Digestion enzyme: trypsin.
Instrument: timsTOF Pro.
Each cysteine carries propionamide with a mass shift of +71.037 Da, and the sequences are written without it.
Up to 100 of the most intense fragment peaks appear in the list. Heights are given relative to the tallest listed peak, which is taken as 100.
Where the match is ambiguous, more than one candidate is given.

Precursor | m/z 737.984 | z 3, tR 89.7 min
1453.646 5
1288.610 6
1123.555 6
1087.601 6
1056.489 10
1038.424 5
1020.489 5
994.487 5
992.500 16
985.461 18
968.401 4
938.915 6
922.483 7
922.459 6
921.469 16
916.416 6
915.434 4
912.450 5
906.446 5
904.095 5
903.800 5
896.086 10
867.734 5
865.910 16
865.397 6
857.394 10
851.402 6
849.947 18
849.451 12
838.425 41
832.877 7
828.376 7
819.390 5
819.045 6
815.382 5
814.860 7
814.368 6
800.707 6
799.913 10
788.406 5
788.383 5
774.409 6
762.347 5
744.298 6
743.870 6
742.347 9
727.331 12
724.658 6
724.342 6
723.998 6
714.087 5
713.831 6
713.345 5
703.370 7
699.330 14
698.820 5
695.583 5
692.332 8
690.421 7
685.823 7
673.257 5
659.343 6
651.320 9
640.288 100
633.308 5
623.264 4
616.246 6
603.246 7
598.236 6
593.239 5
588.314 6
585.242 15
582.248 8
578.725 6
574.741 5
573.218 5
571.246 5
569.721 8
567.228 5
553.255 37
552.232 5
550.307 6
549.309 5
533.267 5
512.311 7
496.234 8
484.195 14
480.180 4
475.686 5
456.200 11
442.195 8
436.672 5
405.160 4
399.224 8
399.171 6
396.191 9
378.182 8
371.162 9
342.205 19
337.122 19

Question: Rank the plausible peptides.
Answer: [Acetyl]-M[Oxidation]FFTCGPNEAM[Oxidation]VVSGFCR
Probability: 0.99

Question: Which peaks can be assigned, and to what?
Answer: 337.122 -> b2 | 378.182 -> internal FFT-H2O | 396.191 -> internal FFT | 456.200 -> a3 | 484.195 -> b3 | 496.234 -> y3 | 553.255 -> y4 | 567.228 -> b4-H2O | 585.242 -> b4 | 623.264 -> y5-NH3 | 640.288 -> y5 | 698.820 -> y12^2+ | 727.331 -> y13^2+ | 838.425 -> y7 | 985.461 -> y8 | 992.500 -> y9-CH4SO | 1056.489 -> y9 | 1453.646 -> y13
Likely interfering peptide: ICALDDNVCMAFAGLTADAR, 3+, precursor 738.02. Ions: 533.267 -> y5 | 703.370 -> y7 | 774.409 -> y8 | 1123.555 -> y11